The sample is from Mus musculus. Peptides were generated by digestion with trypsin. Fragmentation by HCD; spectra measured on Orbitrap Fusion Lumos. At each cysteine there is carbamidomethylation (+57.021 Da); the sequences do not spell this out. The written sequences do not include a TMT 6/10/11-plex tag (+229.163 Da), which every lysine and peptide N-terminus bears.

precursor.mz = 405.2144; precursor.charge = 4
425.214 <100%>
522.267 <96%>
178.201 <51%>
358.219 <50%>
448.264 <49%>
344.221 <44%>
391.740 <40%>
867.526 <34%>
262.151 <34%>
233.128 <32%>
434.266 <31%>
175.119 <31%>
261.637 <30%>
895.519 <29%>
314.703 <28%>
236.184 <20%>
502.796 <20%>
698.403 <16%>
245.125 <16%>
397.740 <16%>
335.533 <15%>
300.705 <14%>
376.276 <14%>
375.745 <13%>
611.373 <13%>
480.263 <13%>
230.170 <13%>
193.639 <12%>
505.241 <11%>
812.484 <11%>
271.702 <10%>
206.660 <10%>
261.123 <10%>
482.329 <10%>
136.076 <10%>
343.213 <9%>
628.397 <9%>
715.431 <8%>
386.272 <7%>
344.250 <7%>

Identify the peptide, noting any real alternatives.
RIESPM[Oxidation]HPYSR (confidence 0.99)

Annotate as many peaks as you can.
Imm-Y = 136.076 | y_1 = 175.119 | b_1^2+ = 193.639 | cleaved tag = 230.170 | internal PY-28 = 233.128 | y_2-17 = 245.125 | internal PY = 261.123 | y_4^2+ = 261.637 | y_2 = 262.151 | b_3^2+ = 314.703 | b_4^2+ = 358.219 | b_1 = 386.272 | b_5-18^2+ = 397.740 | y_3 = 425.214 | b_6^2+ = 480.263 | b_2-17 = 482.329 | y_4-17 = 505.241 | y_4 = 522.267 | b_3-17 = 611.373 | b_3 = 628.397 | b_4-17 = 698.403 | b_4 = 715.431 | b_5 = 812.484 | b_6-64 = 895.519

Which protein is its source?
ATP-dependent zinc metalloprotease YME1L1 (Yme1l1, O88967), residues 389 to 399.